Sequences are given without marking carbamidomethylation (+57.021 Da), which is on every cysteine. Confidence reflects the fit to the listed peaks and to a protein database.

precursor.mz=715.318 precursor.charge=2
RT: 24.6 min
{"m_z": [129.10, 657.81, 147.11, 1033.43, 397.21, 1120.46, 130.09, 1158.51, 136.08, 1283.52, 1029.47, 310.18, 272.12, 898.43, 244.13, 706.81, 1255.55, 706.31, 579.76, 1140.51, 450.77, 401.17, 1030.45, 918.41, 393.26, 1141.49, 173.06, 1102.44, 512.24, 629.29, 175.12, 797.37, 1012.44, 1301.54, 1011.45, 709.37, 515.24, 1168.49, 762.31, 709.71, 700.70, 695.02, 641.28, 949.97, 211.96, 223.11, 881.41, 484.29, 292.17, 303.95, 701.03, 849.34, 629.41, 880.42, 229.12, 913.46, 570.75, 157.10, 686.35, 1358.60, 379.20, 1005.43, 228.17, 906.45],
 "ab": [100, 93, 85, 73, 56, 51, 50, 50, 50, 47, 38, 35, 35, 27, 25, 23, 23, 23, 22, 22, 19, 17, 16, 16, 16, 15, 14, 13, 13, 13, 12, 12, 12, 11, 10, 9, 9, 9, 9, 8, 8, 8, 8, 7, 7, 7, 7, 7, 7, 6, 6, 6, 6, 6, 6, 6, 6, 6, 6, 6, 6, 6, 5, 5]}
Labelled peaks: y1 +K (147.11) | y2 +Y (310.18) | y3 +S (397.21) | y4 +D (512.24) | y5 +E (641.28) | y6 +R (797.37) | y7 +T (898.43) | y8 +M (1029.47) | y8^2 (515.24) | y9 +E (1158.51) | y9^2 (579.76) | y10^2 +V (629.29) | y11^2 +G (657.81) | b2 +DG (173.06) | b3 +V (272.12) | b4 +E (401.17) | b8 (918.41) | b9 +D (1033.43) | b10 +S (1120.46) | b11 +Y (1283.52) | y1-18 (129.10) | y1-17 (130.09) | y2-18 (292.17) | y3-18 (379.20) | y7-18 (880.42) | y7-17 (881.41) | y8-18 (1011.45) | y8-17 (1012.44) | y9-18 (1140.51) | y9-17 (1141.49) | y9-18^2 (570.75) | b10-18 (1102.44) | a3 (244.13) | a9 (1005.43) | parent-18^2 (706.31) | parent-17^2 (706.81) | GV internal (157.10) | VE internal (229.12) | immonium Y (136.08)
Best candidate: DGVEMTREDSYK
Confidence in the match: almost certain, 99%
Other candidates: n/a
Modifications: none | Intensity explained: 83% | Cleavages seen: 11 of 11 | Protein match: Myosin-binding protein C, fast-type (Mybpc2, Q5XKE0) | Taxon: Mus musculus | Measured neutral mass: 1428.621 Da | Order not fixed by the main ion series: none

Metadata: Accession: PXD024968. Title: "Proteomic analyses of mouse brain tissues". The sample was obtained from Mus musculus. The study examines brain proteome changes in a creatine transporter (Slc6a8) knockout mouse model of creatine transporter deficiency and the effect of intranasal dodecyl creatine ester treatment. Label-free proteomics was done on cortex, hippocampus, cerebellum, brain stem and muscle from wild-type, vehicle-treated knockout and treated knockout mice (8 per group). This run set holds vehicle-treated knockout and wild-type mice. Proteolysis: trypsin. Fragmentation was carried out by HCD, with Q Exactive HF as the instrument.